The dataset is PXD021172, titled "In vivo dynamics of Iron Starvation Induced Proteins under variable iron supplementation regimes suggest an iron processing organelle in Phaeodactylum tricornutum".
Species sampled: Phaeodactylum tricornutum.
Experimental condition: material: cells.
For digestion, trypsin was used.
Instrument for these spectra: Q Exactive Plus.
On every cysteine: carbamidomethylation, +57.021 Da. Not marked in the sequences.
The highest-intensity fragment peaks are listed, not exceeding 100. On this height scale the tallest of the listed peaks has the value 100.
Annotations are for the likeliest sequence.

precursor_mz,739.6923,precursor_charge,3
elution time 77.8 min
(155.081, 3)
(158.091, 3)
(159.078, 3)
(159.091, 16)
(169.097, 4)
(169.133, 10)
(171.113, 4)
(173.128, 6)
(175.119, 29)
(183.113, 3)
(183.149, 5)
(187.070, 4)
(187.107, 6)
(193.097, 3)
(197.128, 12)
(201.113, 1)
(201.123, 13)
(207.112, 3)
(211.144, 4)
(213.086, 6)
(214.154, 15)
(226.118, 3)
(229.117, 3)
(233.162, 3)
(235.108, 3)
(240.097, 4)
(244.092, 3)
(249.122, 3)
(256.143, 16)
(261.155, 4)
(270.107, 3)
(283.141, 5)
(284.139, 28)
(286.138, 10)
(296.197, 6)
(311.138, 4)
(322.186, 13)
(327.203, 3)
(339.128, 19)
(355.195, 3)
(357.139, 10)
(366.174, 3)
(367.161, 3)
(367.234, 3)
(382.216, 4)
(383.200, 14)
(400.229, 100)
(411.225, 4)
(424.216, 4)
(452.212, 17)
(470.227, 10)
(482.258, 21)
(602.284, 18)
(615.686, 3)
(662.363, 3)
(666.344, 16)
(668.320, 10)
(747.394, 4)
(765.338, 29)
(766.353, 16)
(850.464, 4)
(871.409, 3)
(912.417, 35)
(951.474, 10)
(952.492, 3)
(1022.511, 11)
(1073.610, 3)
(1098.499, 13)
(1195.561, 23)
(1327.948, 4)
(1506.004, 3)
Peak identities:
155.08: internal-PG
158.09: y1-17
159.09: imm W
169.10: internal-AP
169.13: internal-PV-28
171.11: internal-VA
173.13: internal-SI-28
175.12: y1
183.11: internal-SI-18
183.15: internal-IP-28
187.07: internal-AD
197.13: internal-PV
201.12: internal-SI
211.14: internal-IP
213.09: b2
226.12: internal-PQ
256.14: internal-PW-28
270.11: b3
283.14: internal-FY-28
284.14: internal-PW
286.14: internal-VAD
296.20: internal-PVV
311.14: internal-FY
339.13: b4-18
355.20: internal-PGSI
357.14: b4
367.23: internal-PVVA
382.22: y3-18
383.20: y3-17
400.23: y3
452.21: b5-18
470.23: b5
482.26: internal-PVVAD
602.28: y5
666.34: b7
747.39: b8-18
912.42: y7
951.47: b10
1022.51: b11
1098.50: y8
1195.56: y9
Hits:
1. DPGSIPVVADAPWFYSDPQR [secure]
Modified residues: none; Theoretical neutral mass: 2216.0538 Da; Bonds covered: 12 of 19; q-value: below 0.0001; Source protein: GYF domain-containing protein (PTTT1_LOCUS45594, A0A8J9SV53); Residues: 609-628; Taxon: Phaeodactylum tricornutum; Measured neutral mass: 2216.055 Da; Residues whose order the peaks leave open: D1-P2, P6-V7, V8-D10, F14-Y15, S16-D17, P18-Q19